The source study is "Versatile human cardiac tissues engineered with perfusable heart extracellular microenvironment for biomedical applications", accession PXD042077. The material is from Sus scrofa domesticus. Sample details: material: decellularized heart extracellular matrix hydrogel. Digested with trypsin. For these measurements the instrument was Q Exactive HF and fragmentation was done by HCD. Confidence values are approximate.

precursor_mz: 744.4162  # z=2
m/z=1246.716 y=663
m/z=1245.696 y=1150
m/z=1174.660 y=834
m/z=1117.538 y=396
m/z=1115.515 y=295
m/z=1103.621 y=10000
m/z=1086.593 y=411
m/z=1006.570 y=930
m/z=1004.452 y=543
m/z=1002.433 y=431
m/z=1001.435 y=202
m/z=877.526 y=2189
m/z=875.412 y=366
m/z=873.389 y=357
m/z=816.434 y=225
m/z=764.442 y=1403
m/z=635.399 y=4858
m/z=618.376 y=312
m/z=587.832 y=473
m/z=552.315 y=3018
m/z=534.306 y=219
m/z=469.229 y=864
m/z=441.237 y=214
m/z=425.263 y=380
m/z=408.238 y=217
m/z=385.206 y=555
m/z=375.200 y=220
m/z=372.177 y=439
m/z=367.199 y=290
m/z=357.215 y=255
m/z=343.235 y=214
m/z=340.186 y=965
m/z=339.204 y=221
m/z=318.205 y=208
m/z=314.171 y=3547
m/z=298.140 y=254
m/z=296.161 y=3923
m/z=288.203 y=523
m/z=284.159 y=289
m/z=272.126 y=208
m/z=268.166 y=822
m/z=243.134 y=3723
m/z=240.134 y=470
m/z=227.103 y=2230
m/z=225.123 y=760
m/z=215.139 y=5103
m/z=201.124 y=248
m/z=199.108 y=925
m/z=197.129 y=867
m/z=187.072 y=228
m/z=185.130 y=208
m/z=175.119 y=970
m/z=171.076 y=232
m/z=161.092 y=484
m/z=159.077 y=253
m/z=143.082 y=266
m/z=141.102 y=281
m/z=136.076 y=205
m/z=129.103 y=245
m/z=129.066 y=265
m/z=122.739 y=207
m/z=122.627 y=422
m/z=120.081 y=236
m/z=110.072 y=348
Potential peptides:
* EIAAPELEPLHLR | secure, 99%
Precursor error: +2.3 ppm | Intensity explained: 83% | Cleavages seen: 10 of 12 | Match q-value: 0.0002 | Measured neutral mass: 1486.818 Da
Fragment matches:
110.072,H immonium
143.082,internal AA
175.119,y1
185.130,internal IA
199.108,internal PE-CO
215.139,a2
225.123,b2-H2O
227.103,internal PE
240.134,internal AAP
243.134,b2
288.203,y2
296.161,b3-H2O
298.140,internal APE
314.171,b3
340.186,internal PEL
357.215,a4
367.199,b4-H2O
385.206,b4
408.238,y3-NH3
425.263,y3
469.229,internal PELE
552.315,y9²⁺
587.832,y10²⁺
618.376,y5-NH3
635.399,y5
764.442,y6
877.526,y7
1006.570,y8
1086.593,y9-NH3
1103.621,y9
1174.660,y10
1245.696,y11
Probably mixed in: IEELEEEIEAER (2+), giving b3 372.177, y3 375.200, y7 875.412, y8 1004.452, y9 1117.538